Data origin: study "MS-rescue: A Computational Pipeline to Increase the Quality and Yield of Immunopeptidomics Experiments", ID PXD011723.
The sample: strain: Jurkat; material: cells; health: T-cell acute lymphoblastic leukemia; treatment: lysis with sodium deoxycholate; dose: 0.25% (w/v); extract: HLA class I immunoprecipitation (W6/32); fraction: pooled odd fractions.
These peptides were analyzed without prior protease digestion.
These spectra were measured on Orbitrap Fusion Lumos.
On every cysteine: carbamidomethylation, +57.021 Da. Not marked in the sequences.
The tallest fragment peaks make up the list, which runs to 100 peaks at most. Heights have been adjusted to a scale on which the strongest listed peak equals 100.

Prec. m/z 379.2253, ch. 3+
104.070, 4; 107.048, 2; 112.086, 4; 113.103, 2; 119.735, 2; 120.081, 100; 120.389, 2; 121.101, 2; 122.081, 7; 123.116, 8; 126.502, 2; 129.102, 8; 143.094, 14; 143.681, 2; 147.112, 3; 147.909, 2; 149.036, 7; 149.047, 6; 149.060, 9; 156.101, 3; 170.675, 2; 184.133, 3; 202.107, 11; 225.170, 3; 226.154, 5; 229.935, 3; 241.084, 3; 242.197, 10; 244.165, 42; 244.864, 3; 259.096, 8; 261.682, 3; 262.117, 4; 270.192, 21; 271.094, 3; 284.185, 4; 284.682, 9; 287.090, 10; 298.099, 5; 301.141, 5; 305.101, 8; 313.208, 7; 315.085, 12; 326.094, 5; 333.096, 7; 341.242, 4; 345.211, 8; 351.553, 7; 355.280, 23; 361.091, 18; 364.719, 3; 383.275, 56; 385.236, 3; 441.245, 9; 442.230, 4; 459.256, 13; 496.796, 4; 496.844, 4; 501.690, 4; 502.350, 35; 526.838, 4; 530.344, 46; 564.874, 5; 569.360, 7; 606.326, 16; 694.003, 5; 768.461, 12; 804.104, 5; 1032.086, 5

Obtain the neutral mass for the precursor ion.
Using (m/z − 1.00728) × 3, the mass is 1134.654 Da.

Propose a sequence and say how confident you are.
RILFFNTPK
How sure: confident

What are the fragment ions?
112.086: immonium R-NH3; 120.081: immonium F; 129.102: y1-H2O; 147.112: y1; 226.154: y2-H2O; 242.197: a2; 244.165: y2; 262.117: int. FN; 270.192: b2; 345.211: y3; 355.280: a3; 383.275: b3; 441.245: y4-H2O; 442.230: y4-NH3; 459.256: y4; 502.350: a4; 530.344: b4; 606.326: y5

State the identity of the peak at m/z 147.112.
Identity of m/z 147.112: y1 - the last residue (K), charge 1+.

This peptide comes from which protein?
26S proteasome non-ATPase regulatory subunit 8 (PSMD8, P48556), residues 289 to 297.

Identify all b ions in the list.
b2, b3 and b4.